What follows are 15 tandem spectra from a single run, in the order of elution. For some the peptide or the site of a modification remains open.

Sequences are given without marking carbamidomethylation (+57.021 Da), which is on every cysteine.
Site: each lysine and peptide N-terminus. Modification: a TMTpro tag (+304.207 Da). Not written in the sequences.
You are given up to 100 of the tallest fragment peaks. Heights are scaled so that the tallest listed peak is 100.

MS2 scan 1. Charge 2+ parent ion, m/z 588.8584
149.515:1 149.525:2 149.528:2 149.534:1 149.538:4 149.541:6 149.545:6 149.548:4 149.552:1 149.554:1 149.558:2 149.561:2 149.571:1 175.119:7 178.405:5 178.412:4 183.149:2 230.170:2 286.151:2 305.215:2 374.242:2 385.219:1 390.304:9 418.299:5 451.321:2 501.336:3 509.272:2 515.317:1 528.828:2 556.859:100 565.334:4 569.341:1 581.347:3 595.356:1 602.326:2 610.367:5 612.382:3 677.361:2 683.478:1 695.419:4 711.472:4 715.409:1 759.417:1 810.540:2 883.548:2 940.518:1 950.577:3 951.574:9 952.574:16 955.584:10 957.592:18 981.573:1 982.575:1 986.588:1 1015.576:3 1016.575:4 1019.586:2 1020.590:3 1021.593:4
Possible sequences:
#1 IM[Oxidation]PIVQR - 35%
Annotation:
556.859 → p-CH4SO²⁺
390.304 → a1
175.119 → y1
418.299 → b1
695.419 → y6-CH4SO
711.472 → b4-CH4SO
565.334 → b2
612.382 → y5
501.336 → b2-CH4SO
810.540 → b5-CH4SO
286.151 → y2-NH3
305.215 → tag ion
595.356 → y5-NH3
385.219 → y3-NH3
759.417 → y6

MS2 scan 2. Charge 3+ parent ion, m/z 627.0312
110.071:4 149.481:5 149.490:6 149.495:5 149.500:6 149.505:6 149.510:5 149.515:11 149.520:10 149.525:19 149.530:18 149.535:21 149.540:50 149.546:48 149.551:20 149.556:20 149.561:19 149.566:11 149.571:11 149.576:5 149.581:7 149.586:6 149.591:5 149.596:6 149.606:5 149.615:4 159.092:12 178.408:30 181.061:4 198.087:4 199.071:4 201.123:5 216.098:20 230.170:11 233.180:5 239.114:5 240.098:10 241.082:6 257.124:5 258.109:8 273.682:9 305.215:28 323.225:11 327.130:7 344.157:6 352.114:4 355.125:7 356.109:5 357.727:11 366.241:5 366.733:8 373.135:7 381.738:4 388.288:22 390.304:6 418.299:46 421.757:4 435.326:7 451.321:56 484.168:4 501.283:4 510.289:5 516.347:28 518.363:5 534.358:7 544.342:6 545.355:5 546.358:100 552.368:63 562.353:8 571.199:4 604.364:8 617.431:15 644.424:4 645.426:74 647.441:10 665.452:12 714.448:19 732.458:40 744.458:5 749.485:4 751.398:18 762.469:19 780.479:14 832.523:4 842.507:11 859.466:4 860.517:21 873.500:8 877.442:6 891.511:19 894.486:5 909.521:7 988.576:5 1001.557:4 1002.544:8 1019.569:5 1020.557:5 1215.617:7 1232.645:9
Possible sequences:
#1 LQVSQQED[Dehydrated]ITK - 75%
#2 LQVSQQE[Dehydrated]DITK - 10%
Taxon: Homo sapiens
Annotation, taking the likeliest candidate:
546.358 → b2
645.426 → b3
552.368 → y2
451.321 → y1
418.299 → b1
732.458 → b4
305.215 → tag ion
860.517 → b5
216.098 → int(SQ)
762.469 → y4
891.511 → y5
714.448 → b4-H2O
617.431 → a3
665.452 → y3
842.507 → b5-H2O
240.098 → int(QE-H2O)
647.441 → y3-H2O
1002.544 → y6-NH3
258.109 → int(QE)
873.500 → y5-H2O
534.358 → y2-H2O
355.125 → int(QED[Dehydrated])
390.304 → a1
344.157 → int(SQQ)
1019.569 → y6
744.458 → y4-H2O
518.363 → a2
257.124 → int(QQ)
510.289 → y6²⁺
988.576 → b6
198.087 → int(SQ-H2O)
501.283 → y6-H2O²⁺
1001.557 → y6-H2O
381.738 → y4²⁺
832.523 → a5

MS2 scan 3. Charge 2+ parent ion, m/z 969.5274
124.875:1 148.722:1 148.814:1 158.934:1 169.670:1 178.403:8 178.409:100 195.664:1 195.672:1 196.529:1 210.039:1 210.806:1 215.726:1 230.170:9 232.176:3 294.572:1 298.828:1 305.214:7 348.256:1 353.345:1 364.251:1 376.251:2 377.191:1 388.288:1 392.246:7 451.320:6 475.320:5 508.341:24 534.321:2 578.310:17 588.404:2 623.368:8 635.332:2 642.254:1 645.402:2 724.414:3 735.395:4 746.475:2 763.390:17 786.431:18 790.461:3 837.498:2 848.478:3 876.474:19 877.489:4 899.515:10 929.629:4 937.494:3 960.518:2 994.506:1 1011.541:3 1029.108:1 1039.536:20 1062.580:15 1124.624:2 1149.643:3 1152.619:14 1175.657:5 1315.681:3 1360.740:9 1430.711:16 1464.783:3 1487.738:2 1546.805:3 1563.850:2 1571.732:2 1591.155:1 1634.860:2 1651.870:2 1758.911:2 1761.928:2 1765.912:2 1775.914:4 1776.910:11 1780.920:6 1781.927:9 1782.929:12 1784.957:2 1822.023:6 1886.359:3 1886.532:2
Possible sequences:
#1 SADGQIYIYDGK - 99%
Modifications: only the fixed ones
Bonds covered: 10 of 11
Taxon: Homo sapiens
Annotation:
508.341 → y2
1039.536 → b7
876.474 → b6
786.431 → y4
578.310 → b3
763.390 → b5
1430.711 → b10
1062.580 → y6
1152.619 → b8
899.515 → y5
1360.740 → y9
623.368 → y3
392.246 → b1
305.214 → tag ion
451.320 → y1
1175.657 → y7
735.395 → a5
1546.805 → y11
1315.681 → b9
848.478 → a6
1011.541 → a7
960.518 → p-H2O²⁺
1487.738 → b11
1124.624 → a8
635.332 → b4
364.251 → a1

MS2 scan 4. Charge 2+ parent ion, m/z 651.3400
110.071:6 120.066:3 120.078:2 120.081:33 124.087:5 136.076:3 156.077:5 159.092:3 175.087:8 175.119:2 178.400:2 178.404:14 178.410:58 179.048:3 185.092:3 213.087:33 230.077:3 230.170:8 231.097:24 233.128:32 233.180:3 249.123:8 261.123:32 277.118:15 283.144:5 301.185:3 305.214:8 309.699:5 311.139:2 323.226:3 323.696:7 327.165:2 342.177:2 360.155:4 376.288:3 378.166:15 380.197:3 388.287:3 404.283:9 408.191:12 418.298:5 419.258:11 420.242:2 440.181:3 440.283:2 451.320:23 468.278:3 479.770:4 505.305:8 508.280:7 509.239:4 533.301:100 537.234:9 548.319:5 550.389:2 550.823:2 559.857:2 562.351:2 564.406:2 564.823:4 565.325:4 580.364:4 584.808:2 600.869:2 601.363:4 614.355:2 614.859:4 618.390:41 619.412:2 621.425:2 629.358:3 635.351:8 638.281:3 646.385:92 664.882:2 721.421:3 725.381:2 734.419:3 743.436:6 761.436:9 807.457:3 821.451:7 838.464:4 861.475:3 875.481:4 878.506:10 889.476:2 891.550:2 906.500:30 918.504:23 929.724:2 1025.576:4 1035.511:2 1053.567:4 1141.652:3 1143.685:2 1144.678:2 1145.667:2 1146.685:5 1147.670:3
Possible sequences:
#1 NNIPYFET - 99%
Modifications: only the fixed ones
Bonds covered: 7 of 7
Taxon: Homo sapiens
Annotation:
533.301 → b2
646.385 → b3
618.390 → a3
120.081 → immonium F
261.123 → int(PY)
233.128 → int(PY-CO)
906.500 → b5
231.097 → y2-H2O
277.118 → int(FE)
378.166 → y3-H2O
408.191 → int(PYF)
419.258 → b1
878.506 → a5
537.234 → int(PYFE)
305.214 → tag ion
505.305 → a2
249.123 → int(FE-CO)
743.436 → b4
283.144 → int(YF-CO)
1025.576 → a6
1053.567 → b6
136.076 → immonium Y
440.181 → int(YFE)
120.066 → y1
629.358 → b3-NH3
638.281 → y5-H2O
311.139 → int(YF)
889.476 → b5-NH3

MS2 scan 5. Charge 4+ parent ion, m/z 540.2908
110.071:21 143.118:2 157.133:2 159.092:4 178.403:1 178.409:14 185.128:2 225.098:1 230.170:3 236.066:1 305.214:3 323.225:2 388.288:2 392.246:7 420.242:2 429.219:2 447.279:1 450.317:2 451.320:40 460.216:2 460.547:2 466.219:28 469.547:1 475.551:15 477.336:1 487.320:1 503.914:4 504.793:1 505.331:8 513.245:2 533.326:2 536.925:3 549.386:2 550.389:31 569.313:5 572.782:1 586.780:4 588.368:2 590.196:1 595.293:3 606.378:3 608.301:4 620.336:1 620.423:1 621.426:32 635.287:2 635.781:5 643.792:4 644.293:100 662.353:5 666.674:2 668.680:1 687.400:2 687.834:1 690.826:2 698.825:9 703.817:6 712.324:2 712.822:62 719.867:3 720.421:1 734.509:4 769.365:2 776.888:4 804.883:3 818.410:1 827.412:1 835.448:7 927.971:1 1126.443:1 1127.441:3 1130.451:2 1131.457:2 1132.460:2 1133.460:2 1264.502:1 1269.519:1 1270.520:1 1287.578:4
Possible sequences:
#1 SLTNDWEDHLAVK with a sodium ion in place of a proton (+21.982 Da); the site is not settled - 90%
Annotation:
712.822 → b9²⁺
451.320 → y1
621.426 → y3
550.389 → y2
110.071 → immonium H
505.331 → b2
835.448 → b5
392.246 → b1
703.817 → b9-H2O²⁺
569.313 → y7²⁺
662.353 → y8²⁺
159.092 → immonium W
1287.578 → b8
776.888 → y10²⁺
734.509 → y4
804.883 → b11²⁺
719.867 → y9²⁺
305.214 → tag ion
606.378 → b3
769.365 → b10²⁺
157.133 → int(LA-CO)
588.368 → b3-H2O
185.128 → int(LA)
720.421 → b4
590.196 → int(WE[Cation:Na]DH)
477.336 → a2
827.412 → y11²⁺
487.320 → b2-H2O

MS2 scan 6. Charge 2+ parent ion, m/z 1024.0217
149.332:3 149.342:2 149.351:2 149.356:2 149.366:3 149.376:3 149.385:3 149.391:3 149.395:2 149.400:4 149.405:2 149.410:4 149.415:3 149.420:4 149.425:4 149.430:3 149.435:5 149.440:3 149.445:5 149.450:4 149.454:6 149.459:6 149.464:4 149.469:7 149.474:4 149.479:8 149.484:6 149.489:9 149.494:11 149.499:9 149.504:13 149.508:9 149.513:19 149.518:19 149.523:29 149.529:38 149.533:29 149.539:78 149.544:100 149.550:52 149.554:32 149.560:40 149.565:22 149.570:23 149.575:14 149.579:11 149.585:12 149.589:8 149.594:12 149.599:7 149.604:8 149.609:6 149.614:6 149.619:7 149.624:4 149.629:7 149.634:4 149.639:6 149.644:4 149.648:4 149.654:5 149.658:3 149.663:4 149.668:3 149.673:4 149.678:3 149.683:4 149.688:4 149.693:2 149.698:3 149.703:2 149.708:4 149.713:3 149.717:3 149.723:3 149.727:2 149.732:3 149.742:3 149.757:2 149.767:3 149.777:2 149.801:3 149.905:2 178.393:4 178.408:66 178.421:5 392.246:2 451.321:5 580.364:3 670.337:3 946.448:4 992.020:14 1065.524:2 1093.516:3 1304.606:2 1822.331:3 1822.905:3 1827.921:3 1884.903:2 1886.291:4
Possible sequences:
#1 SYDFEFM[Oxidation]QVEK - 30%
Annotation:
992.020 → p-CH4SO²⁺
451.321 → y1
946.448 → b5
580.364 → y2
1093.516 → b6
670.337 → b3
392.246 → b1
1065.524 → a6
1304.606 → b8-CH4SO

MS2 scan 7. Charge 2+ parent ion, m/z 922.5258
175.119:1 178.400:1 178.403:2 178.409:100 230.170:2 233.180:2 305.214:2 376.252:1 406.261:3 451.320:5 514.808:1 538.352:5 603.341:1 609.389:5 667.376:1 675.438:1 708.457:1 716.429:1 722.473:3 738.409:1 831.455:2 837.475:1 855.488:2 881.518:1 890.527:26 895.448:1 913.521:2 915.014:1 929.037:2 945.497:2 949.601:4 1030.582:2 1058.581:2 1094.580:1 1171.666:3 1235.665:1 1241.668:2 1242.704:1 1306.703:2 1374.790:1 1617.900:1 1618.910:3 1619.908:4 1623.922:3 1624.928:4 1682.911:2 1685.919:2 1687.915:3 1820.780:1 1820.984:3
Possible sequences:
#1 TGGM[Oxidation]LDNILASK - 90%
Modifications: oxidation on M4
Bonds covered: 6 of 11
Taxon: Homo sapiens
Annotation:
890.527 → p-CH4SO²⁺
451.320 → y1
538.352 → y2
609.389 → y3
949.601 → y6
1171.666 → b9-CH4SO
722.473 → y4
406.261 → b1
945.497 → b7-CH4SO
831.455 → b6-CH4SO
1058.581 → b8-CH4SO
305.214 → tag ion
1306.703 → b10
913.521 → p-H2O²⁺
895.448 → b6
716.429 → b5-CH4SO
1242.704 → b10-CH4SO
603.341 → b4-CH4SO
1235.665 → b9
1374.790 → y11-CH4SO

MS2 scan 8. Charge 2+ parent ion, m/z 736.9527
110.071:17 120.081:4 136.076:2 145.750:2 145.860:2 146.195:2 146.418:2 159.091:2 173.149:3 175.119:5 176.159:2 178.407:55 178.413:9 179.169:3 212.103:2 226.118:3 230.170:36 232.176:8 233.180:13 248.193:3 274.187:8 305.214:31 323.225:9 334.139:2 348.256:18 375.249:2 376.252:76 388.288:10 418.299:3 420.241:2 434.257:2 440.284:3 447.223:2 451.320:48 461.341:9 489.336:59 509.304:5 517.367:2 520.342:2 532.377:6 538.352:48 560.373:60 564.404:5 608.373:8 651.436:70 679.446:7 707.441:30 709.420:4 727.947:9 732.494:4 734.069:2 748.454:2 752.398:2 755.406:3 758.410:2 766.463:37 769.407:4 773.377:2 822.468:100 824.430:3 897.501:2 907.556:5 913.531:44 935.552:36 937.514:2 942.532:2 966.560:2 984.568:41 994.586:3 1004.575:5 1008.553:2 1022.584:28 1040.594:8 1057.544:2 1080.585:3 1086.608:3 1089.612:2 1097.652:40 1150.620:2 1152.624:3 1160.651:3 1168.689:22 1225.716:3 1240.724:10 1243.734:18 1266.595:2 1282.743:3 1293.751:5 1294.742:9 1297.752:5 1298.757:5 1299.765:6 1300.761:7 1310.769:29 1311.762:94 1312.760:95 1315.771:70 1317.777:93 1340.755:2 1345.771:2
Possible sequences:
#1 ALAFDLSK - 99%
Modifications: only the fixed ones
Bonds covered: 7 of 7
Taxon: Homo sapiens
Annotation:
822.468 → b5
376.252 → b1
651.436 → y3
560.373 → b3
489.336 → b2
451.320 → y1
538.352 → y2
913.531 → y5
984.568 → y6
1097.652 → y7
766.463 → y4
935.552 → b6
305.214 → tag ion
707.441 → b4
1022.584 → b7
348.256 → a1
727.947 → p-H2O²⁺
461.341 → a2
679.446 → a4
532.377 → a3
907.556 → a6
1004.575 → b7-H2O
120.081 → immonium F
994.586 → a7
334.139 → int(AFD)
966.560 → y6-H2O
447.223 → int(LAFD)
520.342 → y2-H2O
748.454 → y4-H2O

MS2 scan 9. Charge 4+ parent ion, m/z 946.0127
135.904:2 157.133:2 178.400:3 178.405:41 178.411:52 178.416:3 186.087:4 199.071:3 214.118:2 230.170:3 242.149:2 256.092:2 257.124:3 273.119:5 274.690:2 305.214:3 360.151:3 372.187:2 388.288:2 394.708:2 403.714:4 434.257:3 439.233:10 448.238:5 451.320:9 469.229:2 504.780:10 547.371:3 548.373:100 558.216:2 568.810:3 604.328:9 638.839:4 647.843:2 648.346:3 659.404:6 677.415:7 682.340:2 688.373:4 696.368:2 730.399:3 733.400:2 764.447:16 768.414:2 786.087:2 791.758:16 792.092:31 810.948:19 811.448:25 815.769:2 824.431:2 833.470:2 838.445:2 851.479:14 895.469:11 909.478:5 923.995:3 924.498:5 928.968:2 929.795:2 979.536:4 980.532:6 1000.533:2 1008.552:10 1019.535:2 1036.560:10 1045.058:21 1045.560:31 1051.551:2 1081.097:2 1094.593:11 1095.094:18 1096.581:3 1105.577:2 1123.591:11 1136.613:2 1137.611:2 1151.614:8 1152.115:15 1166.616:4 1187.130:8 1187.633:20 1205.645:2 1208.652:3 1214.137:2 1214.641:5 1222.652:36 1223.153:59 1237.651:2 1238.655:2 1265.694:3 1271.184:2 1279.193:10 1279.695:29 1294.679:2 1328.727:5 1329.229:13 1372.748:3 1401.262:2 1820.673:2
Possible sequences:
#1 ETSTTALQASVARPELEVNAAIVSGQSSEPK with an M+2 precursor - 50%
#2 ETSTTALQASVARPELEVN[Deamidated]AAIVSGQSSEPK with an M+1 precursor - 45%
Taxon: Homo sapiens
Annotation, taking the likeliest candidate:
548.373 → y2
1222.652 → y9
1045.560 → b17²⁺ 13C
1279.695 → b22²⁺ 13C
811.448 → b13²⁺ 13C
1045.058 → b17²⁺
1187.633 → b20²⁺ 13C
810.948 → b13²⁺
1095.094 → b18²⁺ 13C
764.447 → y4
1152.115 → b19²⁺ 13C
851.479 → y5
1329.229 → b23²⁺ 13C
1094.593 → b18²⁺
1123.591 → y8
895.469 → b6
1036.560 → y7
1279.193 → b22²⁺
1008.552 → b7
604.328 → b3-H2O
451.320 → y1
1151.614 → b19²⁺
1187.130 → b20²⁺
677.415 → y3
659.404 → y3-H2O
980.532 → b16²⁺
924.498 → y24³⁺
273.119 → int(SGQ)
1214.641 → b21-NH3²⁺ 13C
1328.727 → b23²⁺
979.536 → y6
186.087 → int(NA)
923.995 → b15²⁺
434.257 → b1
360.151 → int(SGQS)
305.214 → tag ion
257.124 → int(NAA)
274.690 → y2²⁺
1105.577 → y8-H2O
1214.137 → b21-NH3²⁺
372.187 → int(VSGQ)
1137.611 → b8 13C
824.431 → b5
1294.679 → b10
1136.613 → b8
214.118 → int(VN)
242.149 → int(LQ)
682.340 → int(PELEVN)
1019.535 → y7-NH3
833.470 → y5-H2O
469.229 → int(PELE)

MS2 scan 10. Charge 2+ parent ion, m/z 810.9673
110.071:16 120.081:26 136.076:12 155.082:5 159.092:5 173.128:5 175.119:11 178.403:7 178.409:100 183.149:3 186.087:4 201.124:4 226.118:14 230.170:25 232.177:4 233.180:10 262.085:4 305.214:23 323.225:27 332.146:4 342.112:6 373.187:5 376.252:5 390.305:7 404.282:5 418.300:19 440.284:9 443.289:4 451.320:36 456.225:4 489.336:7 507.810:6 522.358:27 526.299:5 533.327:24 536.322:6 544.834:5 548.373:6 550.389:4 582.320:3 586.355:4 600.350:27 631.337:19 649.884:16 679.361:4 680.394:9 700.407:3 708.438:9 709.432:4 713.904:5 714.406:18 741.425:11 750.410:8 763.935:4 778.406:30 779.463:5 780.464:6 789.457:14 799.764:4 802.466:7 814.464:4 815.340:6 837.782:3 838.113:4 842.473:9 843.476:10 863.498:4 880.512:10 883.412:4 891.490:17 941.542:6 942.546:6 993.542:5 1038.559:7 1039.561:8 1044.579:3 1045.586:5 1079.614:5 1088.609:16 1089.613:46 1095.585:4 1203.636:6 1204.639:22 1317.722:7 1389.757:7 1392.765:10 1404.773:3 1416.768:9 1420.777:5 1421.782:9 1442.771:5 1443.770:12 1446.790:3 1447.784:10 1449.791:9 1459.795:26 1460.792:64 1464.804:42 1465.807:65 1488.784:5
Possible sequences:
#1 LDFVTPTPLGTR - 80%
Annotation:
120.081 → immonium F
533.327 → b2
305.214 → tag ion
418.300 → b1
1088.609 → y10
175.119 → y1
741.425 → y7
843.476 → y8 13C
880.512 → b5
680.394 → b3
842.473 → y8
390.305 → a1
1203.636 → y11
942.546 → y9 13C
941.542 → y9
526.299 → y5-NH3
779.463 → b4

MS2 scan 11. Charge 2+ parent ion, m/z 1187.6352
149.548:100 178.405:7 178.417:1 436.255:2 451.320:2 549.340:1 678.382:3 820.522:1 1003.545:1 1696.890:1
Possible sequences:
#1 MIEPIDEYCVQQLK - 90%
Modifications: only the fixed ones
Bonds covered: 6 of 13
Taxon: Homo sapiens
Annotation:
678.382 → b3
451.320 → y1
436.255 → b1
549.340 → b2
1003.545 → b6
1696.890 → y11
820.522 → y4

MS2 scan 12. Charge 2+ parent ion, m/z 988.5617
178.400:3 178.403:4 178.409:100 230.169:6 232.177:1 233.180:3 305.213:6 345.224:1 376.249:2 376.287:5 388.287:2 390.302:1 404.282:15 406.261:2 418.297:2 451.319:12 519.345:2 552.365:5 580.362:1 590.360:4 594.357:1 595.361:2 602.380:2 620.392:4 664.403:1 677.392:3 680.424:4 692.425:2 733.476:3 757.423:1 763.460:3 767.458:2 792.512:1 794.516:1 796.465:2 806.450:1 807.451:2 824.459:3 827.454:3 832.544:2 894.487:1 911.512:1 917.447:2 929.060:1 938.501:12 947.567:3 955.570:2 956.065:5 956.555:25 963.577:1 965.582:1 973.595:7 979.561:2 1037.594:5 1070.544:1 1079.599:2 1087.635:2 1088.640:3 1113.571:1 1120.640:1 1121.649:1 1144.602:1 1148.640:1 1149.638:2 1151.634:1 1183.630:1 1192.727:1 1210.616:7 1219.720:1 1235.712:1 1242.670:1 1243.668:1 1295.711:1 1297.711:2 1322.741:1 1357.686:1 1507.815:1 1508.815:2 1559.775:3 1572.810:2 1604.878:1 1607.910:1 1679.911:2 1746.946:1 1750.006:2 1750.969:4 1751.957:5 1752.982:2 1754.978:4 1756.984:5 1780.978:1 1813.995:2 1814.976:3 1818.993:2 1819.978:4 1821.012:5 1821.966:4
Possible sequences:
#1 VWSFNPIM[Oxidation]QTK with an M+1 precursor - 90%
Modifications: oxidation on M8
Bonds covered: 9 of 10
Taxon: Homo sapiens
Annotation:
404.282 → b1
451.319 → y1
938.501 → b5
973.595 → y6-CH4SO
305.213 → tag ion
552.365 → y2
1037.594 → y6
376.287 → a1
680.424 → y3
590.360 → b2
1088.640 → y7-CH4SO 13C
824.459 → b4
827.454 → y4
677.392 → b3
763.460 → y4-CH4SO
1508.815 → y10-CH4SO 13C
1087.635 → y7-CH4SO
807.451 → b4-H2O 13C
1149.638 → b7 13C
796.465 → a4
1121.649 → a7 13C
1507.815 → y10-CH4SO
1120.640 → a7
1151.634 → y7
806.450 → b4-H2O
1148.640 → b7

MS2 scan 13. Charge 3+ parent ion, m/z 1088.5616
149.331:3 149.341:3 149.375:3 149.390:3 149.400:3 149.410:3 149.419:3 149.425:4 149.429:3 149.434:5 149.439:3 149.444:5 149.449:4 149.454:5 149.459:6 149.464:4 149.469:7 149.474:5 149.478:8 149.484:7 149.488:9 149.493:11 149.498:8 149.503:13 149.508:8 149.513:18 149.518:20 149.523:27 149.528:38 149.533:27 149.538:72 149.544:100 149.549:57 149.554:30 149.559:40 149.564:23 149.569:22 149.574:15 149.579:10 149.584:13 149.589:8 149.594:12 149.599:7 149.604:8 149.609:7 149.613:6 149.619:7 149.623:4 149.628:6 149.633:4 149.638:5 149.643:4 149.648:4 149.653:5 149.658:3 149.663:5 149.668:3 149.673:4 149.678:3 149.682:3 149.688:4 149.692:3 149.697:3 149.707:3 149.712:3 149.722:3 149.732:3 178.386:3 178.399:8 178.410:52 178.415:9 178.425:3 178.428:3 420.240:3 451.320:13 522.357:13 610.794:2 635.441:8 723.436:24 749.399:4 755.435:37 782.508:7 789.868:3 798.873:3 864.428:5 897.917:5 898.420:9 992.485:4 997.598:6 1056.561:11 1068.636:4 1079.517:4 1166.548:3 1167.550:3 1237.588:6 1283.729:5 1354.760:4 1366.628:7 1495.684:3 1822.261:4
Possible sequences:
#1 DISEDQSSAEQTQALASQASQFLAK with an M+2 precursor - 50%
#2 DISEDQSSAEQ[Deamidated]TQALASQASQFLAK with an M+1 precursor - 35%
Taxon: Homo sapiens
Annotation, taking the likeliest candidate:
451.320 → y1
522.357 → y2
635.441 → y3
1366.628 → b10
782.508 → y4
997.598 → y6
1237.588 → b9
1283.729 → y9
864.428 → b5
1068.636 → y7
1079.517 → b7
992.485 → b6
749.399 → b4
1354.760 → y10
1167.550 → b8 13C
1166.548 → b8
420.240 → b1

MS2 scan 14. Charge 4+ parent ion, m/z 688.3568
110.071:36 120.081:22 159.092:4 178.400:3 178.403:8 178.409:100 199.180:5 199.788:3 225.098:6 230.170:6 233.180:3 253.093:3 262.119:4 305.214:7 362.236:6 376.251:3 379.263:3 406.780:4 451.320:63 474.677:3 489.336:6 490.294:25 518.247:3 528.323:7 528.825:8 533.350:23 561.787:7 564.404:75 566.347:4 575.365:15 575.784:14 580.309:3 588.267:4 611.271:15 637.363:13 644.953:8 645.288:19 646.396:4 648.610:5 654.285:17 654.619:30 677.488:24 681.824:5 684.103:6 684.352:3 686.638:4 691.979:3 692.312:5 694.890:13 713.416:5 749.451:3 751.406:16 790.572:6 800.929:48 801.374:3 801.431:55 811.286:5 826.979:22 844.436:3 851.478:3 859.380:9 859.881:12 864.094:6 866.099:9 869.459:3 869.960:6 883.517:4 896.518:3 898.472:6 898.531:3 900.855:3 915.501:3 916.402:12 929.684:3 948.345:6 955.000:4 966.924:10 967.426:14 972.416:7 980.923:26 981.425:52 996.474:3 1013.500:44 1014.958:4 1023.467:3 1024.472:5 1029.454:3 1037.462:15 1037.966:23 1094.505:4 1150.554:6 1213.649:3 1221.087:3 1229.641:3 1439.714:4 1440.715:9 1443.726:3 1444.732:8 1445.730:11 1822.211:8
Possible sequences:
#1 GQFNFDHPDAFDNELILK with a sodium ion in place of a proton (+21.982 Da) (unlocalised) - 90%
Taxon: Homo sapiens
Annotation:
564.404 → y2
451.320 → y1
801.431 → y11²⁺ 13C
981.425 → b14²⁺ 13C
800.929 → y11²⁺
1013.500 → b6
110.071 → immonium H
980.923 → b14²⁺
490.294 → b2
677.488 → y3
1037.966 → b15²⁺ 13C
120.081 → immonium F
751.406 → b4
1037.462 → b15²⁺
575.784 → b7²⁺
637.363 → b3
694.890 → y9²⁺
916.402 → b13²⁺
859.881 → b12²⁺ 13C
859.380 → b12²⁺
972.416 → b14-NH3²⁺
305.214 → tag ion
362.236 → b1
790.572 → y4
225.098 → int(DH-CO)
898.472 → b5
1150.554 → b7
684.103 → p-NH3⁴⁺
869.960 → y12²⁺ 13C
681.824 → b9²⁺
262.119 → int(FN)
869.459 → y12²⁺
253.093 → int(DH)
684.352 → p-NH3⁴⁺ 13C
996.474 → b6-NH3

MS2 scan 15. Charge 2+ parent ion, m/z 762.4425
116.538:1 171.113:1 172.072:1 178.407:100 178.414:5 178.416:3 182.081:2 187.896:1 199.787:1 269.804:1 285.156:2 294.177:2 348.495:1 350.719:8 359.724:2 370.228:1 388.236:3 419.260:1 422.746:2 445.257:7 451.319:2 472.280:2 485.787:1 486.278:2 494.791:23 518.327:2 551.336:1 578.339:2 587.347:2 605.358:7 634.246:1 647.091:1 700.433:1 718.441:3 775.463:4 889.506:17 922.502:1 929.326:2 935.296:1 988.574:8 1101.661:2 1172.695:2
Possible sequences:
#1 NVSLGNVLAVAY - 99%
Modifications: only the fixed ones
Bonds covered: 10 of 11
Taxon: Homo sapiens
Annotation:
889.506 → b6
988.574 → b7
605.358 → b3
775.463 → b5
718.441 → b4
587.347 → b3-H2O
518.327 → b2
1172.695 → b9
1101.661 → b8
285.156 → int(LGN)
182.081 → y1
419.260 → b1
700.433 → b4-H2O

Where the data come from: The specimen is from Homo sapiens. Experimental condition: strain: HCT116; material: cell lysate; extract: soluble fraction after 48-58 °C heat gradient; multiplexed treatments: water control, O-acetyl-ADP-ribose, ADP-ribose, nicotinamide, NAD, AMP (1 mM each). The sample was digested using trypsin. Instrument = Orbitrap Fusion Lumos; fragmentation = HCD.